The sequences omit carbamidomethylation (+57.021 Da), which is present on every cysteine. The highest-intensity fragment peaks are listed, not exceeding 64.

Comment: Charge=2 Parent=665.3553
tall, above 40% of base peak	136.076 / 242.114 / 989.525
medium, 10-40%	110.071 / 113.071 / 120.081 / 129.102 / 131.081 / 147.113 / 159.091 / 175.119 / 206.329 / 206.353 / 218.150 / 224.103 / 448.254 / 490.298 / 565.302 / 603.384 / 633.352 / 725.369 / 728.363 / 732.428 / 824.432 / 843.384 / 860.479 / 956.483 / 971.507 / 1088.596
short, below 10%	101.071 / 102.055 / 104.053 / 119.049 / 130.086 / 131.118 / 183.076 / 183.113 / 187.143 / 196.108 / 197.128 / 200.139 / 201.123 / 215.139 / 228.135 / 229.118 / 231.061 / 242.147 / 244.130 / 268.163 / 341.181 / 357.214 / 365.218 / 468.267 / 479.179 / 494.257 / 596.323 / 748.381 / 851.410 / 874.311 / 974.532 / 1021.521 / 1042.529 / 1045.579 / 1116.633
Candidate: (ac)-AQVEQELTTLR (confidence 0.99)
Modifications: acetylation on the N-terminus
Chemical formula: C56H96N16O21
Error: +1.8 ppm
Share of listed intensity explained: 29%
Organism: Homo sapiens
Precursor neutral mass: 1328.696 Da
Interpreted peaks:
101.071	Q immonium
102.055	E immonium
175.119	y1
224.103	b2-H2O
242.114	b2
341.181	b3
490.298	y4
603.384	y5
732.428	y6
860.479	y7
971.507	y8-H2O
989.525	y8
1088.596	y9
Another precursor seems to contribute: MAQHLQAAVAFVEQGHVR/3 at m/z 664.68, with y4 468.267, y5 596.323, y6 725.369, y7 824.432, b10 1021.521

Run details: The sample derives from Homo sapiens. Experimental condition: strain: OVISE; material: cultured cells; genotype: ARID1A mutant with tet-inducible wild-type ARID1A; treatment: vehicle (DMSO); time: 96 h; medium: RPMI 1640 with 10% fetal calf serum. Digest: trypsin. Fragmentation | HCD.